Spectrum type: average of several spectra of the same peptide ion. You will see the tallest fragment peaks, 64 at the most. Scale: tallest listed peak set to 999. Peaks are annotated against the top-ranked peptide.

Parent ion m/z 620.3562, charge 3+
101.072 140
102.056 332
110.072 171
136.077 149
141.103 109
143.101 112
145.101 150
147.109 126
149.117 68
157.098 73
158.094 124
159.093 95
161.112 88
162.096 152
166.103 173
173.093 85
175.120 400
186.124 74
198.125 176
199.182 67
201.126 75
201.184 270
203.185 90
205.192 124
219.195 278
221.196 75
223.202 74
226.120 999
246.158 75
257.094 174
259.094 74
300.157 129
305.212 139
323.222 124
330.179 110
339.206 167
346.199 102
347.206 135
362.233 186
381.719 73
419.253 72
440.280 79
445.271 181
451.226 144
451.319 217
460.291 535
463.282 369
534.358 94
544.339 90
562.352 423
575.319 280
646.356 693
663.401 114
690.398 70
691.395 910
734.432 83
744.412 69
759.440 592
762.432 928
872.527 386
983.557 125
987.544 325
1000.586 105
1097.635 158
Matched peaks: 101.072 imm Q | 102.056 imm E | 145.101 int. TA-CO | 158.094 y1-NH3 | 173.093 int. TA | 175.120 y1 | 198.125 int. PQ-CO | 201.126 int. TV | 226.120 int. PQ | 246.158 y2 | 300.157 int. VEA | 305.212 tag ion | 330.179 y3-NH3 | 339.206 int. PQL | 347.206 y3 | 362.233 b1 | 445.271 b2-H2O | 460.291 y4 | 463.282 b2 | 534.358 a3 | 544.339 b3-H2O | 562.352 b3 | 575.319 y5 | 646.356 y6 | 663.401 a4 | 691.395 b4 | 734.432 a5 | 744.412 b5-H2O | 759.440 y7 | 762.432 b5 | 872.527 y8 | 983.557 y9-NH3 | 987.544 b7 | 1000.586 y9 | 1097.635 y10
Sequence: [+304.2054]-GTVEAPQLLADITAR
Assignment confidence: confident
Mods: an iTRAQ 8-plex tag on the N-terminus; Elemental formula: C74[13C]7H139N22[15N]O26; Calculated mass: 1858.0467 Da; Explained intensity: 74%; Protein: Translocation and assembly module subunit TamB (tamB, P39321); Protein positions: 568-582; Order not shown by the fragments: none

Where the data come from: The sample was obtained from Escherichia coli. Fragment ions were generated by HCD.